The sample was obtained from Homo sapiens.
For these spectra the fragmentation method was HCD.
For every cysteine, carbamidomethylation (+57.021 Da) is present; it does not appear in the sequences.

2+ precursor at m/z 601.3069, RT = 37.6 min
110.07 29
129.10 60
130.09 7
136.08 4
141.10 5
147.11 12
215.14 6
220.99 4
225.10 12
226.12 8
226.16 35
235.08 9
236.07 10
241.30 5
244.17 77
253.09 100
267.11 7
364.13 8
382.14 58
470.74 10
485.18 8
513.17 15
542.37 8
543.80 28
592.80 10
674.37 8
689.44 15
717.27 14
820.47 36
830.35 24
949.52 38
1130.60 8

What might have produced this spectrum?
1. DHEMFGLKPK (99%)

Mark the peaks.
110.07 H immonium | 129.10 y_1-H2O | 130.09 y_1-NH3 | 147.11 y_1 | 225.10 a_2 | 226.16 y_2-H2O | 235.08 b_2-H2O | 244.17 y_2 | 253.09 b_2 | 267.11 HE internal | 364.13 b_3-H2O | 382.14 b_3 | 485.18 a_4 | 513.17 b_4 | 542.37 y_5 | 543.80 y_9++ | 592.80 precursor-NH3++ | 689.44 y_6 | 717.27 b_6 | 820.47 y_7 | 830.35 b_7 | 949.52 y_8

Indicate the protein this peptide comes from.
Flavin-containing monooxygenase 5 (FMO5, P49326), residues 266 to 275.

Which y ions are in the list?
y1, y2, y5, y6, y7, y8 and y9.